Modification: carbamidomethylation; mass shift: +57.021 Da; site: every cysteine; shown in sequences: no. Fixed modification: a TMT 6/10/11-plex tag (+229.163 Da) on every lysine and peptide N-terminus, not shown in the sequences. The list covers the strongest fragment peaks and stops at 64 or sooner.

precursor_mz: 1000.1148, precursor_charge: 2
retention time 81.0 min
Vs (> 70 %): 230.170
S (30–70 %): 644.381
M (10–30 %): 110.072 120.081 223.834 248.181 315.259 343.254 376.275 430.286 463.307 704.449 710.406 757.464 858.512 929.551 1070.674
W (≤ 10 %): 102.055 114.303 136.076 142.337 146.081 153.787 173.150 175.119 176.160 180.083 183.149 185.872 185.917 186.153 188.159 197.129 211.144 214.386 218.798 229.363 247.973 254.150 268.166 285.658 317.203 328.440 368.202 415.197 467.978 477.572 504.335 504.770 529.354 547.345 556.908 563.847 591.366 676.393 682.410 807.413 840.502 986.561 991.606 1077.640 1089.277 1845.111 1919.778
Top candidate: LSVDLTAPLGVLQSK
Estimated confidence: very high
Modifications: only the fixed ones
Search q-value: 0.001
Source protein: Myb-binding protein 1A (Mybbp1a, Q7TPV4)
Species: Mus musculus
Precursor neutral mass: 1998.215 Da
Explained peaks: 183.149 -> internal PL-CO, 211.144 -> internal PL, 230.170 -> intact tag, 268.166 -> internal PLG, 315.259 -> a1, 343.254 -> b1, 376.275 -> y1, 430.286 -> b2, 463.307 -> y2, 529.354 -> b3, 591.366 -> y3, 644.381 -> b4, 704.449 -> y4, 757.464 -> b5, 840.502 -> b6-H2O, 858.512 -> b6, 929.551 -> b7, 991.606 -> precursor-NH3 2+, 1070.674 -> y8

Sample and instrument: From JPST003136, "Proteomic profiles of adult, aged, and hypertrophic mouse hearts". The sample comes from Mus musculus. The sample: strain: C57BL/6J; material: heart left ventricle. The digestion used trypsin. Instrument: Q Exactive; fragmentation: HCD.